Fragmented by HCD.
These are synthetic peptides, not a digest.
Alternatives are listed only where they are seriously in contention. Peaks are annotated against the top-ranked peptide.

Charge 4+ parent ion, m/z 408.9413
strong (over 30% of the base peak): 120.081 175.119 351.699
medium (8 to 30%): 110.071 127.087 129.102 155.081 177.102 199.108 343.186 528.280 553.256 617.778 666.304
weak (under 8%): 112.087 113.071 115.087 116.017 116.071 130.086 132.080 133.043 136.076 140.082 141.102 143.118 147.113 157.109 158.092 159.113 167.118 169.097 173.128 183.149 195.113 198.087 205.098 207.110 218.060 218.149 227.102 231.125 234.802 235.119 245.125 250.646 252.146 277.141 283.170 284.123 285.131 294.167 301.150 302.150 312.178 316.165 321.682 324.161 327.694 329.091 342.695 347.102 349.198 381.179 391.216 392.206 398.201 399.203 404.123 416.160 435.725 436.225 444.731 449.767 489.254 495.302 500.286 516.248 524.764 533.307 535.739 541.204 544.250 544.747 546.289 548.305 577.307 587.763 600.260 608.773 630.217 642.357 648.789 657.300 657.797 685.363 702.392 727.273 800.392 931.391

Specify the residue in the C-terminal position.
R = arginine.

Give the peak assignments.
y1 +R	175.12
y2 +H	312.18
y4(2+) +RP	283.17
y5 +H	702.39
y5(2+)	351.70
y5(3+)	234.80
y7(2+) +AD	444.73
y9(2+) +GC[Carbamidomethyl]	553.26
y10(2+) +E	617.78
y11(2+) +P	666.30
b2 +FG	205.10
b3 +P	302.15
b4 +P	399.20
y1-H2O	157.11
y1-NH3	158.09
y2-H2O	294.17
y3-NH3	392.21
y4-NH3	548.31
y5-NH3	685.36
y5-NH3(2+)	343.19
y6-NH3	800.39
y7-H2O(2+)	435.73
y9-H2O(2+)	544.25
y9-NH3(2+)	544.75
y10-H2O(2+)	608.77
y11-H2O(2+)	657.30
y11-NH3(2+)	657.80
a2	177.10
internal GP-CO	127.09
internal GP	155.08
internal PP-CO	167.12
internal PP	195.11
internal PE-CO	199.11
internal GC[Carbamidomethyl]	218.06
internal PE	227.10
internal PH	235.12
internal PEG	284.12
internal EGC[Carbamidomethyl]-H2O	329.09
internal EGC[Carbamidomethyl]	347.10
internal GPPE	381.18
internal GC[Carbamidomethyl]AD	404.12
internal HRPH	528.28
internal PPEGC[Carbamidomethyl]	541.20
internal PEGC[Carbamidomethyl]AD	630.22
imm(H)	110.07
imm(R-NH3)	112.09
imm(F)	120.08
imm(C(cam))	133.04

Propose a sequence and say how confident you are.
FGPPEGC[Carbamidomethyl]ADHRPHR
Match probability: 99%
Could also be: nothing close